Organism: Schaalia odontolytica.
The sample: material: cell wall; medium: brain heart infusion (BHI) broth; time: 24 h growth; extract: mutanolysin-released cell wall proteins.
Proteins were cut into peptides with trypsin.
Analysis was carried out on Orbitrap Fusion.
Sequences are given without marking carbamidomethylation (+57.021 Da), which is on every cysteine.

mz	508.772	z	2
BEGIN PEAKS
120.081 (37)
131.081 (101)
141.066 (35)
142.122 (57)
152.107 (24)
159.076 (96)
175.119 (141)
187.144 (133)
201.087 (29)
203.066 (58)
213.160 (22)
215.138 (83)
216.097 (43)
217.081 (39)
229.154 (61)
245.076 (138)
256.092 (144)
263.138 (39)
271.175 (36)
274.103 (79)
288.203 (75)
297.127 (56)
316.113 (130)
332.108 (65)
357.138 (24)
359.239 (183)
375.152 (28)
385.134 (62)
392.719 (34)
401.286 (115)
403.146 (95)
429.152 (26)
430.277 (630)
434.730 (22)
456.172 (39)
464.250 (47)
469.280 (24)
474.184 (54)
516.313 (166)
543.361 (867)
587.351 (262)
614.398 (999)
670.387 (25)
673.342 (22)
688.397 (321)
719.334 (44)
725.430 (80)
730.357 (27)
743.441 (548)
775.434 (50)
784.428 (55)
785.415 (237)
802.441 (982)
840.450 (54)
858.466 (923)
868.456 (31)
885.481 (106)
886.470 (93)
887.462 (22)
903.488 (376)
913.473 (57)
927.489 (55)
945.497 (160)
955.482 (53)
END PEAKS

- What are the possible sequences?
  ASDEALAALR
Assignment confidence: 0.99

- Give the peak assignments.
  131.081 = a2, 141.066 = b2-H2O, 159.076 = b2, 175.119 = y1, 201.087 = int EA, 203.066 = int SD, 217.081 = int DE-CO, 245.076 = int DE, 256.092 = b3-H2O, 271.175 = y2-NH3, 274.103 = b3, 288.203 = y2, 316.113 = int DEA, 332.108 = int SDE, 359.239 = y3, 375.152 = a4, 385.134 = b4-H2O, 403.146 = b4, 430.277 = y4, 456.172 = b5-H2O, 464.250 = y9-H2O 2+, 474.184 = b5, 543.361 = y5, 614.398 = y6, 725.430 = y7-H2O, 743.441 = y7, 840.450 = y8-H2O, 858.466 = y8, 927.489 = y9-H2O, 945.497 = y9